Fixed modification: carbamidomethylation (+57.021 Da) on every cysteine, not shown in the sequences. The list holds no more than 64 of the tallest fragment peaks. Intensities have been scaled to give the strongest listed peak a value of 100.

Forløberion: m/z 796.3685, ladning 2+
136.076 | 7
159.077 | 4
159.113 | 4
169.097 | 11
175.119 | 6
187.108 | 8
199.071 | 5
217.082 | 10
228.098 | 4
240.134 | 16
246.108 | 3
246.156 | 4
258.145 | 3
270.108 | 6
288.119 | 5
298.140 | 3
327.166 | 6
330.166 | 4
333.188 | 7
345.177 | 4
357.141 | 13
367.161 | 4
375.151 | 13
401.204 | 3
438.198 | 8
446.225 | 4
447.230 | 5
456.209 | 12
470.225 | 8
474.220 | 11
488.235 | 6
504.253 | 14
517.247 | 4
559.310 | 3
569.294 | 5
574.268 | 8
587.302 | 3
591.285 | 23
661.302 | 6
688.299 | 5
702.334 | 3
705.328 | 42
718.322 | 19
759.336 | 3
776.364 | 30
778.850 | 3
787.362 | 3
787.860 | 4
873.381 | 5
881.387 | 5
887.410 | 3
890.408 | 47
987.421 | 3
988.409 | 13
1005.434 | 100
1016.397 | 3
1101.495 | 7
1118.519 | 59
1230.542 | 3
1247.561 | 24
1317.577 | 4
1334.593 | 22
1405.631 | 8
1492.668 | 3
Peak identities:
| m/z | ion |
|---|---|
| 175.12 | y(1) |
| 246.16 | y(2) |
| 333.19 | y(3) |
| 447.23 | y(4) |
| 504.25 | y(5) |
| 591.29 | y(6) |
| 705.33 | y(7) |
| 776.36 | y(8) |
| 890.41 | y(9) |
| 1005.43 | y(10) |
| 1118.52 | y(11) |
| 1247.56 | y(12) |
| 1334.59 | y(13) |
| 1405.63 | y(14) |
| 1492.67 | y(15) |
| 187.11 | b(2) |
| 258.15 | b(3) |
| 345.18 | b(4) |
| 474.22 | b(5) |
| 587.30 | b(6) |
| 702.33 | b(7) |
| 887.41 | b(9) |
| 688.30 | y(7)-NH3 |
| 759.34 | y(8)-NH3 |
| 873.38 | y(9)-NH3 |
| 987.42 | y(10)-H2O |
| 988.41 | y(10)-NH3 |
| 1101.50 | y(11)-NH3 |
| 1230.54 | y(12)-NH3 |
| 1317.58 | y(13)-NH3 |
| 169.10 | b(2)-H2O |
| 240.13 | b(3)-H2O |
| 327.17 | b(4)-H2O |
| 456.21 | b(5)-H2O |
| 569.29 | b(6)-H2O |
| 159.11 | a(2) |
| 446.23 | a(5) |
| 559.31 | a(6) |
| 787.36 | precursor-H2O²⁺ |
| 787.86 | precursor-NH3²⁺ |
| 159.08 | internal SA |
| 199.07 | internal SE-H2O |
| 217.08 | internal SE |
| 228.10 | internal SAS-H2O |
| 246.11 | internal SAS |
| 270.11 | internal ASE-H2O |
| 288.12 | internal ASE |
| 330.17 | internal SEI |
| 375.15 | internal SASE |
| 401.20 | internal ASEI |
Putative peptide: VSASEIDNANSGNSAR - 99%
Elemental formula: C61H102N22O28 | Theoretical neutral mass: 1590.7234 Da | Error: -0.6 ppm | Explained intensity: 86% | Bonds covered: 15 of 15 | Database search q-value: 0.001 | Order taken from the database: none

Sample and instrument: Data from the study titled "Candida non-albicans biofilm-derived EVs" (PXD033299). The sample under study is from Lodderomyces parapsilosis CDC317. EVs isolated by ultrafiltration and ultracentrifugation, lysed in SDS, TCA-precipitated, SP3 bead digestion with Trypsin/Lys-C after DTT/iodoacetamide; nanoLC C18 (UltiMate 3000) with Q Exactive, data-dependent top-8. The enzyme used for digestion was trypsin. Data acquired on Q Exactive.